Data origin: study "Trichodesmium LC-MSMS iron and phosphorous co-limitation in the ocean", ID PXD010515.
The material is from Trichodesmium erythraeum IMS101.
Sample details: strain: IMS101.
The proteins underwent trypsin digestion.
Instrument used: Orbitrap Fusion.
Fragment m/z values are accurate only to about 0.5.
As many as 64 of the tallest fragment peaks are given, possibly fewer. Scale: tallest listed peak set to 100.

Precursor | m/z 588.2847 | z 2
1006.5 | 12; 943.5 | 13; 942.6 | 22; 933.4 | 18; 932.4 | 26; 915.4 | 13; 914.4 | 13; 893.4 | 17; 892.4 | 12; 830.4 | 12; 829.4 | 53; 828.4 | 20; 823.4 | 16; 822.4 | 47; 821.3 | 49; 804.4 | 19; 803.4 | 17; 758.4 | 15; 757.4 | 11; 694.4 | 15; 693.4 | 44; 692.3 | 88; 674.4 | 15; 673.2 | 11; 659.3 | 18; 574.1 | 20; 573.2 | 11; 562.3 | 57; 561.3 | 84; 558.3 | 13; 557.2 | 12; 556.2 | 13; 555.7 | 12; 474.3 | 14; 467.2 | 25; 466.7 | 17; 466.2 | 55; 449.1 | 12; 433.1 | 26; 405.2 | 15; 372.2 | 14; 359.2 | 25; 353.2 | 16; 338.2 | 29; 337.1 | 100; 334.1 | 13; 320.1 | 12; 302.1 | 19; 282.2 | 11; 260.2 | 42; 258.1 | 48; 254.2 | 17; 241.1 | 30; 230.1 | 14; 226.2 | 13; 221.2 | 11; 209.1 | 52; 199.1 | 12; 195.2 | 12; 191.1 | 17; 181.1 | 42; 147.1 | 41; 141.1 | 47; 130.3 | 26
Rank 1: EPQEMSDVIK
Probability: 0.99
Modified residues: none
Formula: C49H82N12O19S
Calculated monoisotopic mass: 1174.5540 Da
Error: +0.7 ppm
Share of listed intensity explained: 41%
Bond coverage: 7 of 9
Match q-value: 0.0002
Source protein: NAD(P)H-quinone oxidoreductase subunit 2 (ndhB, Q111U1)
Neutral mass: 1174.555 Da
Residues the ladder does not order: E1-Q3
Fragment annotation:
337.1 → b(3)-H2O
692.3 → y(6)
561.3 → y(5)
466.2 → b(4)-H2O
209.1 → b(2)-H2O
821.3 → y(7)
693.4 → y(6) isotope
260.2 → y(2)
147.1 → y(1)
932.4 → y(8)-NH3
359.2 → y(3)
933.4 → y(8)-NH3 isotope
803.4 → y(7)-H2O
474.3 → y(4)
199.1 → a(2)